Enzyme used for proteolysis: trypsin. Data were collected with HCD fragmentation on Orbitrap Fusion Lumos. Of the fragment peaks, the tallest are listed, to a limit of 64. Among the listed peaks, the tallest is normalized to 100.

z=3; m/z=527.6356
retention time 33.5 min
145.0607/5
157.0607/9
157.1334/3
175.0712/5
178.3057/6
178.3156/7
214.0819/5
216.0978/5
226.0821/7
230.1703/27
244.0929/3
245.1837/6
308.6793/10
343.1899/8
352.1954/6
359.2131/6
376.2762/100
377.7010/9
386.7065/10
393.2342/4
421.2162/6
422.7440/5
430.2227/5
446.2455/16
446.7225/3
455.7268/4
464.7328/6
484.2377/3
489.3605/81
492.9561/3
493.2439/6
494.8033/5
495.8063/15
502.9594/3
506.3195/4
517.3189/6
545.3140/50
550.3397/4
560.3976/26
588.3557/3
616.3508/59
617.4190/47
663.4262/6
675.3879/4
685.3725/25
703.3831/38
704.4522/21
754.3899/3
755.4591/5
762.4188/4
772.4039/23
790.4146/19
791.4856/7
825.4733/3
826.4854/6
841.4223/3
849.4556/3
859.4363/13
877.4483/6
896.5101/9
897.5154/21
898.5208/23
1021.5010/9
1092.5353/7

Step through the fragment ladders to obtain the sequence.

Precursor at m/z 527.6356 and 3+, hence neutral mass 1579.885 Da.

The y ladder begins at 19.018 (water plus a proton) and is read from the C-terminus:
y1 376.2762: +357.2584 = K(+229.16)
y2 489.3605: +113.0843 = L/I
y3 560.3976: +71.0371 = A
y4 617.4190: +57.0214 = G
y5 704.4522: +87.0332 = S
y6 791.4856: +87.0334 = S
Remainder from the last y ion to MH+: 789.41 = residues left unassigned

The b series goes from the N-terminus, and its starting value is a proton (1.007):
b1 359.2131: +358.2058 = E with the terminal +229.16
b2 446.2455: +87.0324 = S
b3 545.3140: +99.0685 = V
b4 616.3508: +71.0368 = A
b5 703.3831: +87.0323 = S
b6 790.4146: +87.0315 = S
b7 877.4483: +87.0337 = S
b9 1021.5010: +144.0527 = a gap that could be G + S
b10 1092.5353: +71.0343 = A
From the final b ion to the whole peptide (MH+ minus water): 470.35 = a gap that could be K(+229.16) + L/I

The peptide assignment is [+229.1629]-ESVASSSSGALK[+229.1629], for which the calculated mass is 1579.882 Da. The masses do not tell L from I, so that choice is not read from the ladders.

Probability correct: 99%
Peak annotations: 145.0607 -> internal SG | 157.0607 -> internal SS-H2O | 175.0712 -> internal SS | 216.0978 -> internal SGA | 230.1703 -> tag ion | 245.1837 -> y2²⁺ | 359.2131 -> b1 | 376.2762 -> y1 | 446.2455 -> b2 | 489.3605 -> y2 | 517.3189 -> a3 | 545.3140 -> b3 | 560.3976 -> y3 | 588.3557 -> a4 | 616.3508 -> b4 | 617.4190 -> y4 | 675.3879 -> a5 | 685.3725 -> b5-H2O | 703.3831 -> b5 | 704.4522 -> y5 | 762.4188 -> a6 | 772.4039 -> b6-H2O | 790.4146 -> b6 | 791.4856 -> y6 | 849.4556 -> a7 | 859.4363 -> b7-H2O | 877.4483 -> b7 | 1021.5010 -> b9 | 1092.5353 -> b10